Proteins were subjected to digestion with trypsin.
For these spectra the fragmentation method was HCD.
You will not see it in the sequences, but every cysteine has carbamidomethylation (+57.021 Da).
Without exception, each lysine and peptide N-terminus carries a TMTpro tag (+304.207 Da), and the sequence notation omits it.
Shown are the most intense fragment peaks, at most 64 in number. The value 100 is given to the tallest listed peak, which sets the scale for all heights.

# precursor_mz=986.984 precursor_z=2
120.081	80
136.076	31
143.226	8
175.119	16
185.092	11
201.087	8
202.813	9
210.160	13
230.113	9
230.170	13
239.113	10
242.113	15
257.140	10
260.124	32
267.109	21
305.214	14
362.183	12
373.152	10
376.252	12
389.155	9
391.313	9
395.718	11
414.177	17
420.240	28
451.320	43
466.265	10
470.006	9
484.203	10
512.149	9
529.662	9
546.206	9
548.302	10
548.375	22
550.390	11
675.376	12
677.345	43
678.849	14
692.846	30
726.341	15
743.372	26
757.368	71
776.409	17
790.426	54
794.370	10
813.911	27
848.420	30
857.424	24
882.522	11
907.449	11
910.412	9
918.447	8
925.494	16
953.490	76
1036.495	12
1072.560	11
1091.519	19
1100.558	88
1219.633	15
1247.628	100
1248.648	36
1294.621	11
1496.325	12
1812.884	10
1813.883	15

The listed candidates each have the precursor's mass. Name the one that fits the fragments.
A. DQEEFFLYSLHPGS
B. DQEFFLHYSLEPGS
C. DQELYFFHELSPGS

(C)
Tally of matched b and y ions: 5 for A, 6 for B and 13 for C.

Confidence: 99%
Identified fragments: {"imm(F)": 120.081, "imm(Y)": 136.076, "SP internal": 185.092, "HE-CO internal": 239.113, "y3-H2O": 242.113, "y3": 260.124, "HE internal": 267.109, "cleaved tag": 305.214, "FHE internal": 414.177, "b1": 420.240, "b2": 548.302, "b3": 677.345, "b8++": 692.846, "y7": 726.341, "b9++": 757.368, "b4": 790.426, "b10++": 813.911, "b11-H2O++": 848.420, "b11++": 857.424, "a5": 925.494, "b5": 953.490, "a6": 1072.560, "b6": 1100.558, "a7": 1219.633, "b7": 1247.628}